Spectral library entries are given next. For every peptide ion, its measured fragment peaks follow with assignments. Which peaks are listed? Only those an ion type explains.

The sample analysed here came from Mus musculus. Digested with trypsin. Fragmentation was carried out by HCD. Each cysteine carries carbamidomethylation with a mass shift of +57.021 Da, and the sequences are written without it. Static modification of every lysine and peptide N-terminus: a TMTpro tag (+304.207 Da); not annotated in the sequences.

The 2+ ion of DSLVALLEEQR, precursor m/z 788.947
158.092 17 y1-NH3+
175.119 49 y1+
303.177 71 y2+
420.242 41 b1+
432.220 24 y3+
507.272 11 b2+
620.357 23 b3+
719.426 41 b4+
779.940 17 precursor-H2O++
858.468 30 y7+
903.546 23 b6+
1016.633 12 b7+
1145.673 27 b8+
1157.652 100 y10+
1274.709 22 b9+
How sure: high, 99%